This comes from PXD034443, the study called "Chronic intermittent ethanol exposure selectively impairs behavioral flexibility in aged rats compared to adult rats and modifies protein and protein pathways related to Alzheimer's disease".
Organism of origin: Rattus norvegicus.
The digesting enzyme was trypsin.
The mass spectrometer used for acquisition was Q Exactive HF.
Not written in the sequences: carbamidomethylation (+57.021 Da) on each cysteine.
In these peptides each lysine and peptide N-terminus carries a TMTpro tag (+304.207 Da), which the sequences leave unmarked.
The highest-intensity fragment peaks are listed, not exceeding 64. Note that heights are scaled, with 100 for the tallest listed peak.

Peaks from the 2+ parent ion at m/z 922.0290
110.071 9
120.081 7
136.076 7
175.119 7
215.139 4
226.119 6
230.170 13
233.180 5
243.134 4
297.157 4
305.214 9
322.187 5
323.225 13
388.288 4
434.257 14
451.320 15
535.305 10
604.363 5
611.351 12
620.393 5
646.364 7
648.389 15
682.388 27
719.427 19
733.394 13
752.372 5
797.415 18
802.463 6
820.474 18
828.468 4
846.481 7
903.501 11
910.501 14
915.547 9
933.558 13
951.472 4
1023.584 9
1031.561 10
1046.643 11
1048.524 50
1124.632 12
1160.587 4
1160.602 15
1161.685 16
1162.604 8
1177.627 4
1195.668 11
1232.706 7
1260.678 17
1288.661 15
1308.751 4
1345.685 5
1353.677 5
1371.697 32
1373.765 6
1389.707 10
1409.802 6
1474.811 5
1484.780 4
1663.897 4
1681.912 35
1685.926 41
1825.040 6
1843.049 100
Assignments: y_1 +K (451.32), y_2 +C (611.35), y_3 +A (682.39), y_4 +D (797.42), y_5 +L (910.50), y_6 +L (1023.58), y_7 +T (1124.63), y_8 +A (1195.67), y_9 +L (1308.75), y_10 +T (1409.80), b_1 +E (434.26), b_2 +T (535.31), b_3 +L (648.39), b_4 +A (719.43), b_5 +T (820.47), b_6 +L (933.56), b_7 +L (1046.64), b_9 +DA (1232.71), y_9-NH3^2+ (646.36), b_5-H2O (802.46), b_6-H2O (915.55), a_3 (620.39), parent (1843.05), cleaved tag (305.21)
Call: ETLATLLDACK - 0.99
Modifications: only the fixed ones | Chemical formula: C68[13C]14H141N15[15N]4O25S | Calculated mass: 1842.0418 Da | Share of listed intensity explained: 46% | Bond coverage: 10 of 10 | Source protein: Ankyrin repeat domain-containing protein 34A (Ankrd34a, Q5BJT1) | Observed mass: 1842.043 Da | Residues whose order the peaks leave open: none